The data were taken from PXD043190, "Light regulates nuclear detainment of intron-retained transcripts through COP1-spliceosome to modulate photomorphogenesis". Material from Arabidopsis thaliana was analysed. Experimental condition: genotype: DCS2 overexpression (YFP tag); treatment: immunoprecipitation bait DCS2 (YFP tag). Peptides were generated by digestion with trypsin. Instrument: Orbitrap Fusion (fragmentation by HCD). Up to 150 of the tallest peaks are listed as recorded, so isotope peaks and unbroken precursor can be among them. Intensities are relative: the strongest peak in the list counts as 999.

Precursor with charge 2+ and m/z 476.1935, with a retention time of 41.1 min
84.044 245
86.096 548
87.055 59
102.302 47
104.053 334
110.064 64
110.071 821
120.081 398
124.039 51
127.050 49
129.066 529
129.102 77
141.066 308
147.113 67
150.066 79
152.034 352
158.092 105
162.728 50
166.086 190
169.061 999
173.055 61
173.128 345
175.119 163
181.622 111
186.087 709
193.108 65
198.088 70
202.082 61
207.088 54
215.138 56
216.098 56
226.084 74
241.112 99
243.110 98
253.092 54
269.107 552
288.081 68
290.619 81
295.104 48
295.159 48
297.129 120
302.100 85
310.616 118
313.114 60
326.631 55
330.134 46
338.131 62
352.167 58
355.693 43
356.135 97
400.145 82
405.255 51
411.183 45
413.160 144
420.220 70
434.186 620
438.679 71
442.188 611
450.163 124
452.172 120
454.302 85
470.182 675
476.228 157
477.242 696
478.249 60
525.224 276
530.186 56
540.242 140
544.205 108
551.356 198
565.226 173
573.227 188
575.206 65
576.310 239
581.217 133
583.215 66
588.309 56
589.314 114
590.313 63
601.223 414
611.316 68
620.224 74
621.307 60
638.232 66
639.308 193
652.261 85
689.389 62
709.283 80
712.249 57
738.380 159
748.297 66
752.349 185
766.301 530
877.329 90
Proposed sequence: GQGGSMHMF
Confidence in the match: confident, 99%
Modified residues: none | Bond coverage: 7 of 8 | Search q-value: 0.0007 | Termini: one end was not made by the enzyme | Residues whose order the peaks leave open: G1-Q2
Peak assignments: 84.044 -> immonium Q-17; 104.053 -> immonium M; 110.071 -> immonium H; 120.081 -> immonium F; 158.092 -> a2; 166.086 -> y1; 169.061 -> b2-17; 186.087 -> b2; 202.082 -> internal-GGS; 226.084 -> b3-17; 243.110 -> b3; 297.129 -> y2; 326.631 -> y5^2; 400.145 -> internal-MHM; 413.160 -> internal-GSMH; 434.186 -> y3; 438.679 -> y8-18^2; 565.226 -> y4; 638.232 -> b7-17; 652.261 -> y5; 709.283 -> y6; 748.297 -> y7-18; 766.301 -> y7; 877.329 -> y8-17